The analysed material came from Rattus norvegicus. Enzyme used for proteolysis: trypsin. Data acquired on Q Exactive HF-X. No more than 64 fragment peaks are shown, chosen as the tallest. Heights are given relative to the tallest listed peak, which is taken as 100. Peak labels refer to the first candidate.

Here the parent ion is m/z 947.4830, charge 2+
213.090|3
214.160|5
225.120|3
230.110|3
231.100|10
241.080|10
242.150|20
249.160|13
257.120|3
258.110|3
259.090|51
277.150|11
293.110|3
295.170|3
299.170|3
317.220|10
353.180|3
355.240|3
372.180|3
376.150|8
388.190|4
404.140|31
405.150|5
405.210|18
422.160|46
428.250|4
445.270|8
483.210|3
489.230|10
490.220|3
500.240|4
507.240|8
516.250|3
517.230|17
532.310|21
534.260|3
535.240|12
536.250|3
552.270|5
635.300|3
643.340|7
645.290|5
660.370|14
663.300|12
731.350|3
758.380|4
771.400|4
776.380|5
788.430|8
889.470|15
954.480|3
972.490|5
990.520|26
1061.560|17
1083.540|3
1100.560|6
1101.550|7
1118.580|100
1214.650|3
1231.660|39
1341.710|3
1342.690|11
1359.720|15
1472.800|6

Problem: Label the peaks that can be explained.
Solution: 317.220 y3, 445.270 y4, 532.310 y5, 660.370 y6, 788.430 y7, 889.470 y8, 990.520 y9, 1061.560 y10, 1118.580 y11, 1231.660 y12, 1359.720 y13, 1472.800 y14, 259.090 b2, 422.160 b3, 535.240 b4, 663.300 b5, 776.380 b6, 428.250 y4-NH3, 643.340 y6-NH3, 771.400 y7-NH3, 1100.560 y11-H2O, 1101.550 y11-NH3, 1214.650 y12-NH3, 1341.710 y13-H2O, 1342.690 y13-NH3, 241.080 b2-H2O, 404.140 b3-H2O, 517.230 b4-H2O, 645.290 b5-H2O, 758.380 b6-H2O, 231.100 a2, 635.300 a5, 242.150 LQ internal, 299.170 QIG internal, 405.210 YLQ internal, 534.260 EYLQ internal

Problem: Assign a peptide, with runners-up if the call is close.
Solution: EEYLQIGATTQQSQGLK, high, 99%

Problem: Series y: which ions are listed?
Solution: y3, y4, y5, y6, y7, y8, y9, y10, y11, y12, y13 and y14.

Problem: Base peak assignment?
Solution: m/z 1118.580 is identified as y11, representing the last 11 residues (GATTQQSQGLK), charge 1+.

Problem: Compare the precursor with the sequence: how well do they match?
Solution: m/z calculated: 947.4813. Resulting error: +1.8 ppm.